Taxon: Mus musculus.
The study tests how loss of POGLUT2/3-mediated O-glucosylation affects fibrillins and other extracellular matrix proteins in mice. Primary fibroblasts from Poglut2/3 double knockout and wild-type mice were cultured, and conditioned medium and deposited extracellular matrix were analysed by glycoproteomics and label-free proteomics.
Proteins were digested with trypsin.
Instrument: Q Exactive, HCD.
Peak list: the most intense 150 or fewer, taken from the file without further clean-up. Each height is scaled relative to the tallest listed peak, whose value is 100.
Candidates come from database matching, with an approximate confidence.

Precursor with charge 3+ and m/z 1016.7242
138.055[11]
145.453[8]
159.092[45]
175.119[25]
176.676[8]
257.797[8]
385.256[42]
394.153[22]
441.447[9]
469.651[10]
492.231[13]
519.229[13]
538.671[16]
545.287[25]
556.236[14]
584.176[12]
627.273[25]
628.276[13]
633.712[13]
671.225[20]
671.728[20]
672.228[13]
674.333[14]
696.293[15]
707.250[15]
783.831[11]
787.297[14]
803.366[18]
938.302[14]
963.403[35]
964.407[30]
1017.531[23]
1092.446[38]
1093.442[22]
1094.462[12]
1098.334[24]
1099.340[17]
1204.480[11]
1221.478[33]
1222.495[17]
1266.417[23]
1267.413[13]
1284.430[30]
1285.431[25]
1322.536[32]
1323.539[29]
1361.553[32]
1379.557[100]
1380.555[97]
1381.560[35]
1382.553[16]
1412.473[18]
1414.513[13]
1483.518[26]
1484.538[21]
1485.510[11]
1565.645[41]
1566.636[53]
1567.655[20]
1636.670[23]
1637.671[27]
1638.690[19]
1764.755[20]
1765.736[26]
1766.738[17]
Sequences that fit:
- HRM[+15.9949]DAC[+57.0215]C[+47.9847]C[+57.0215]SVGAAWGTEEC[+57.0215]EEC[+57.0215]PLR - highly likely, 85%
- H[+15.9949]RMDAC[+57.0215]C[+47.9847]C[+57.0215]SVGAAWGTEEC[+57.0215]EEC[+57.0215]PLR - less likely, 5%
The site of the modification is ambiguous.
Mods: oxidation on M3, carbamidomethylation on C6, trioxidation on C7, carbamidomethylation on C8, carbamidomethylation on C19 and carbamidomethylation on C22; Precursor error: +3.7 ppm; Explained intensity: 80%; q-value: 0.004; Source protein: Fibrillin-1 (Fbn1, Q61554); Residues: 977-1001; Protein's organism: Mus musculus; Observed mass: 3047.151 Da
Peak labels for the first candidate: y1 +R 175.119, y3 +PL 385.256, y4 +C[+57.0215] 545.287, y5 +E 674.333, y6 +E 803.366, y7 +C[+57.0215] 963.403, y8 +E 1092.446, y9 +E 1221.478, y10 +T 1322.536, y11 +G 1379.557, y12 +W 1565.645, y13 +A 1636.670, y15 +GA 1764.755, b4 556.236, b5 +A 627.273, b6 +C[+57.0215] 787.297, b6(2+) 394.153, b7 +C[+47.9847] 938.302, b7(2+) 469.651, b8 +C[+57.0215] 1098.334, b10 +SV 1284.430, b11(2+) +G 671.225, b12 +A 1412.473, b13 +A 1483.518, y11-18 1361.553, b4-64 492.231, b9-18(2+) 584.176, b10-18 1266.417, b10-18(2+) 633.712, Imm-W 159.092, b5 isotope 628.276, b11(2+) isotope 671.728, b11(2+) 2nd isotope 672.228, y7 isotope 964.407, y8 isotope 1093.442, b8 isotope 1099.340, b10-18 isotope 1267.413, b10 isotope 1285.431, y10 isotope 1323.539, y11 isotope 1380.555, y11 2nd isotope 1381.560, y11 3rd isotope 1382.553, y12 isotope 1566.636, y13 isotope 1637.671